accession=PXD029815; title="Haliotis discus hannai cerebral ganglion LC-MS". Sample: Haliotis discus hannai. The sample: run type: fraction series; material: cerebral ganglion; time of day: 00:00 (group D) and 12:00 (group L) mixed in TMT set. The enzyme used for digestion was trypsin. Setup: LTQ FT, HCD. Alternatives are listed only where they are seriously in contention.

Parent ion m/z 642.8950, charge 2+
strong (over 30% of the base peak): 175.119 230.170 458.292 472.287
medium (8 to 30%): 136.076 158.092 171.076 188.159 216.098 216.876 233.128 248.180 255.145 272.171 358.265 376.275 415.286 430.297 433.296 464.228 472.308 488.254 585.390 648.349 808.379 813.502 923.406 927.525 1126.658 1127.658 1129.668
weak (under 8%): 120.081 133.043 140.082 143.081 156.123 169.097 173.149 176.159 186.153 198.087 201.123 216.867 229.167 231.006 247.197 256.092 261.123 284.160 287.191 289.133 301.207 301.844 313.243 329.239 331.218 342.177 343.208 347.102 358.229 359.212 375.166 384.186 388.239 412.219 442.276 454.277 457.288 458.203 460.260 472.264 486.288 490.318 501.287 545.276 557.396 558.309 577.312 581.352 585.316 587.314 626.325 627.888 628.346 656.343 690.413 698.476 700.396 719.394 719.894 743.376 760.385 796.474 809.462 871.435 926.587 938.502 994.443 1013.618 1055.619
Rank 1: [TMT6plex]-KNIIDLSPR [0.85]; else K[TMT6plex]NIIDLSPR [0.10]
The doubt is over which residue is modified.
PTMs: a TMT 6/10/11-plex tag on the N-terminus; Molecular formula: C54[13C]4H102N15[15N]O16; Mass error: -0.8 ppm; Bonds covered: 8 of 8
Marked peaks for the first candidate: 175.119 y_1, 272.171 y_2, 472.287 y_4, 587.314 y_5, 700.396 y_6, 927.525 y_8, 358.265 b_1, 472.308 b_2, 585.390 b_3, 698.476 b_4, 813.502 b_5, 926.587 b_6, 1013.618 b_7, 158.092 y_1-17, 255.145 y_2-17, 342.177 y_3-17, 454.277 y_4-18, 796.474 b_5-17, 557.396 a_3, 230.170 intact tag